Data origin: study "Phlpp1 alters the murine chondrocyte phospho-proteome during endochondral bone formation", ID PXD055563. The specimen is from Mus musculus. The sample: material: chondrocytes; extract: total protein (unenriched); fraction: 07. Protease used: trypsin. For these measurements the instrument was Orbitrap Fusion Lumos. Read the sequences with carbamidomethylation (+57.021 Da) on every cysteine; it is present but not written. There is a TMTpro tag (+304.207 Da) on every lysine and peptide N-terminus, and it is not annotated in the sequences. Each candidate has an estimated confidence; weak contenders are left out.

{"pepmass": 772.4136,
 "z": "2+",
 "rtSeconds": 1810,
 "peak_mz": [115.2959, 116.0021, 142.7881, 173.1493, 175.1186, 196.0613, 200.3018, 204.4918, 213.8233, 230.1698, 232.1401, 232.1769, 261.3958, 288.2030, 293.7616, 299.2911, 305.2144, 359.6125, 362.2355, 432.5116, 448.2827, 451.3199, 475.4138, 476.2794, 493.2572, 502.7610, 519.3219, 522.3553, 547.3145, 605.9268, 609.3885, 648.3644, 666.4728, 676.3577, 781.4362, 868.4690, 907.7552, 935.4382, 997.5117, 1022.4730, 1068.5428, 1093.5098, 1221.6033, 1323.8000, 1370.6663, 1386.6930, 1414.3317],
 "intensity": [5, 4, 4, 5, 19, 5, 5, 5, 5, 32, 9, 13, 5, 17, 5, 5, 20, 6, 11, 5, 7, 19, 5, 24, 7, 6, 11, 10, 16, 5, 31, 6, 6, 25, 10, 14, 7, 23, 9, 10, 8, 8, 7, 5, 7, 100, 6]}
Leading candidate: GNAESGDSAK, probability 99%
Modified residues: only the fixed ones
Formula: C51[13C]14H108N14[15N]4O24
Calculated mass: 1542.8135 Da
Matched intensity: 45%
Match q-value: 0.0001
From protein: SR-related and CTD-associated factor 4 (Scaf4, Q7TSH6)
Precursor neutral mass: 1542.813 Da
Order not shown by the fragments: G6-D7
Marked peaks: 305.2144: cleaved tag | 362.2355: b1 | 448.2827: a2 | 451.3199: y1 | 476.2794: b2 | 519.3219: a3 | 522.3553: y2 | 547.3145: b3 | 609.3885: y3 | 648.3644: a4 | 676.3577: b4 | 781.4362: y5 | 868.4690: y6 | 935.4382: b7 | 997.5117: y7 | 1022.4730: b8 | 1068.5428: y8 | 1093.5098: b9